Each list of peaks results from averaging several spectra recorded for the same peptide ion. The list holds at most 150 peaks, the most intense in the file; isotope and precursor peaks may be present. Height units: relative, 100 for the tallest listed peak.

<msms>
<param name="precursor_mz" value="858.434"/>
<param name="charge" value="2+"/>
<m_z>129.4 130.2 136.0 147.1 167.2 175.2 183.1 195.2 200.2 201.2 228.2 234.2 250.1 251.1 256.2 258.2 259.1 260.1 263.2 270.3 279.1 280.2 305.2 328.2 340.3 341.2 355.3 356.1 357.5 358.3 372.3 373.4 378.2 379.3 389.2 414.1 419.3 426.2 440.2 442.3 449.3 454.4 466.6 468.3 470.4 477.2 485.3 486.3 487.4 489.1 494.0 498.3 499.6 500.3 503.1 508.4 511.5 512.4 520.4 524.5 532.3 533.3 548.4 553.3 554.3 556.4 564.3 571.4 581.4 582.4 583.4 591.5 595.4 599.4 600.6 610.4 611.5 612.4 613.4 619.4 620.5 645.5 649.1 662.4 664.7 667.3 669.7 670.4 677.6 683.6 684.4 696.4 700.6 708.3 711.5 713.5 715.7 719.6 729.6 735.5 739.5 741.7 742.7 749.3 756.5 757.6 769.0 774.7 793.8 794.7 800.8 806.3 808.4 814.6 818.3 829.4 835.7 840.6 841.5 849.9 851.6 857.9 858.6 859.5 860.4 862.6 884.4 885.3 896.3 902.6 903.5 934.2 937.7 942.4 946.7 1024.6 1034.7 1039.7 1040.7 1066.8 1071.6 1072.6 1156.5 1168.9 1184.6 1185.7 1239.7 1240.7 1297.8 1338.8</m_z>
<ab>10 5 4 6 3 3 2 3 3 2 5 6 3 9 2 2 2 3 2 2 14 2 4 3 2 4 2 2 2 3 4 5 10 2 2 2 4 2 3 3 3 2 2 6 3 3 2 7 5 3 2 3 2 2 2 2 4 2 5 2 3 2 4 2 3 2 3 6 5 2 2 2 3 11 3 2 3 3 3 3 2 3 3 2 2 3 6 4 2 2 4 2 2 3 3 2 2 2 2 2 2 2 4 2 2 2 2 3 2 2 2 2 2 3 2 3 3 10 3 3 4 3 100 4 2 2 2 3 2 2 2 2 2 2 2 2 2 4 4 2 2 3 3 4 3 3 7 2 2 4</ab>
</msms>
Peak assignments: 147.1 = y1 +K, 234.2 = y2 +S, 305.2 = y3 +A, 419.3 = y4 +N, 532.3 = y5 +L, 645.5 = y6 +L, 902.6 = y8 +QE, 520.4 = y9^2+ +H, 1239.7 = y11 +AE, 1338.8 = y12 +V, 719.6 = y13^2+ +V, 279.1 = b2 +DY, 378.2 = b3 +V, 477.2 = b4 +V, 548.4 = b5 +A, 942.4 = b8 +EHQ, 1184.6 = b10 +EL, 756.5 = y7-H2O, 251.1 = a2, 449.3 = a4, 136.0 = imm. Y, 379.3 = b3 isotope, 1240.7 = y11 isotope
Assignment: DYVVAEHQELLNASK
Confidence: 99%
Mods: none | Formula: C75H118N20O26 | Intensity explained: 18% | Stretches of unproven order: D1-Y2

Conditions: The sample is from Zea mays. The fragmentation method was HCD. The fragment scans are low resolution (about ±0.5 m/z).